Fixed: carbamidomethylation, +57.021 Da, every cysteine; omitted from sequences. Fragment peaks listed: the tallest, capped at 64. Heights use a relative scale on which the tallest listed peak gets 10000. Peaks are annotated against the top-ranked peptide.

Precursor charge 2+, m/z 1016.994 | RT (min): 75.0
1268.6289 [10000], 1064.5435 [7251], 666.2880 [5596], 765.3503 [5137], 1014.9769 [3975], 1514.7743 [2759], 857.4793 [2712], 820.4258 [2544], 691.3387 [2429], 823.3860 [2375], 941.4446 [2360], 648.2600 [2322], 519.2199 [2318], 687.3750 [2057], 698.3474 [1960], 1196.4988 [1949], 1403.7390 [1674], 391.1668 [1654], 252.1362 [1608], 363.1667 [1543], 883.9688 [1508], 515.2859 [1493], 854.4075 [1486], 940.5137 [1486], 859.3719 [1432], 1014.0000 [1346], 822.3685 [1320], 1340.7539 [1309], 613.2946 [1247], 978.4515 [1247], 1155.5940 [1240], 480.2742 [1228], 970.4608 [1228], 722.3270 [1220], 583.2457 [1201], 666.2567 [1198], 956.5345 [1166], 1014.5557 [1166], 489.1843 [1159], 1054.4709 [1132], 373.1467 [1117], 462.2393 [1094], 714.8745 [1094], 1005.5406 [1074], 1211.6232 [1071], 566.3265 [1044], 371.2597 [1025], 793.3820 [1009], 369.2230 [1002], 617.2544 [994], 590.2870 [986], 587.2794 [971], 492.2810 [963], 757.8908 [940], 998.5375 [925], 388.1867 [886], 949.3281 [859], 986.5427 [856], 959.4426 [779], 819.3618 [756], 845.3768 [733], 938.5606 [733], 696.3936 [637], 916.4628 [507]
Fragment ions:
m/z 363.17: a3
m/z 373.15: b3-H2O
m/z 391.17: b3
m/z 519.22: b4
m/z 590.29: y4
m/z 666.29: b5
m/z 691.34: y5
m/z 757.89: y12^2
m/z 765.35: b6
m/z 822.37: b7
m/z 854.41: y6
m/z 1064.54: y8
m/z 1211.62: y9
m/z 1268.63: y10
m/z 1514.77: y12
Top candidate: [Delta:H(2)C(2)]-NYSQFVGFPIYTWQEK
Confidence: 90%
Not ruled out: n/a
Modifications: an acetaldehyde adduct on the N-terminus
Calculated mass: 2031.9731 Da
Intensity explained: 41%
Bonds covered: 9 of 15
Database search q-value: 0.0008
Observed mass: 2031.973 Da

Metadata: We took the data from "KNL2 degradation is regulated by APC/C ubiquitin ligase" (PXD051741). Sample species: Arabidopsis thaliana. The study asks how the kinetochore protein KNL2 is degraded in Arabidopsis and tests the role of the APC/C ubiquitin ligase. Tagged KNL2 was affinity-purified from Arabidopsis suspension cells, and the co-purified proteins were identified by gel-based LC-MS/MS to find interaction partners, including ubiquitin-pathway proteins. Experimental condition: extract: IgG bead affinity purification, in-gel tryptic digest. enzyme=trypsin. Acquisition instrument: maXis.